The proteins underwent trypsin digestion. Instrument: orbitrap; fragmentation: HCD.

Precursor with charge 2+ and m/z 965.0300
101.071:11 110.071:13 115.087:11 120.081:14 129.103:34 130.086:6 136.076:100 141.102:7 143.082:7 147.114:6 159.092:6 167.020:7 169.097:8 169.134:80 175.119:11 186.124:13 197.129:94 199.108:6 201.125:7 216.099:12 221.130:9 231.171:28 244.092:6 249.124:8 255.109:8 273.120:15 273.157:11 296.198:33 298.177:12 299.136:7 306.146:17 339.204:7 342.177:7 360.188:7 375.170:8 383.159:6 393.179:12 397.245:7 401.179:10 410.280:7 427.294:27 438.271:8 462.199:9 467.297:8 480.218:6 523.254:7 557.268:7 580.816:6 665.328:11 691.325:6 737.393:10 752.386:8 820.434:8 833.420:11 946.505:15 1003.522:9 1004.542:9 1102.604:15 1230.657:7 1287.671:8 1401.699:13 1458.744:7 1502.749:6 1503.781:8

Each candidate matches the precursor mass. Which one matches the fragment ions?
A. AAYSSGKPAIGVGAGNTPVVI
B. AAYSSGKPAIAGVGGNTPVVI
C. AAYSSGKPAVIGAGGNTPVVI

AAYSSGKPAIGVGAGNTPVVI, candidate A. Looking at matched b and y ions, we get 15 for A, 13 for B and 13 for C.

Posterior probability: 0.99
Annotated peaks: 115.087 a2, 136.076 imm. Y, 143.082 b2, 231.171 y2, 255.109 int. GNT-H2O, 273.120 int. GNT, 273.157 int. SGK, 296.198 int. PVV, 298.177 int. TPV, 306.146 b3, 339.204 int. PAIG, 360.188 int. SSGK, 375.170 b4-H2O, 393.179 b4, 397.245 int. TPVV, 410.280 int. KPAI, 427.294 y4, 438.271 int. PAIGV, 462.199 b5-H2O, 480.218 b5, 665.328 b7, 833.420 b9, 946.505 b10, 1003.522 b11, 1102.604 b12, 1230.657 b14, 1287.671 b15, 1401.699 b16, 1502.749 b17